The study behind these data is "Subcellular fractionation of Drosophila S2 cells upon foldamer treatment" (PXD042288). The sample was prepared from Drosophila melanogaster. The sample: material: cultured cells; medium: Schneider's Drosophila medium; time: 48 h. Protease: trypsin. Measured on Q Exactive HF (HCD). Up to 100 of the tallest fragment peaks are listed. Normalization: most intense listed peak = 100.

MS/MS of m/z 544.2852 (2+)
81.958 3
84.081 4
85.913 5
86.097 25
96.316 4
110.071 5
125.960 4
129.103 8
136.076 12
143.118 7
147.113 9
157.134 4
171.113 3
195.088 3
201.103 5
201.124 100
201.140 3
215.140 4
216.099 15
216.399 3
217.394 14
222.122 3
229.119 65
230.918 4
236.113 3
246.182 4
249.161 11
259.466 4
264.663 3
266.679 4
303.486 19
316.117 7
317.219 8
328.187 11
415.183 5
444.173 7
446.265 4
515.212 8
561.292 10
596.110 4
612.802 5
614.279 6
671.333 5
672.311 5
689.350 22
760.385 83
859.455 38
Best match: DLVAQDEAVK [confident, 99%]
Mods: none
Calculated monoisotopic mass: 1086.5557 Da
Mass error: +0.1 ppm
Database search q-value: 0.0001
From protein: LD27185p (GstO2, Q7K206)
Residues: 228-237
Order taken from the database: D1-L2
Fragment assignments:
imm(K-17): 84.081
imm(L/I): 86.097
y1-18: 129.103
int VA-28: 143.118
y1: 147.113
int VA: 171.113
a2: 201.124
b2: 229.119
y2: 246.182
int DEA: 316.117
y3: 317.219
b3: 328.187
int DEAV: 415.183
int AQDE: 444.173
y4: 446.265
y5: 561.292
y6-18: 671.333
y6: 689.350
y7: 760.385
y8: 859.455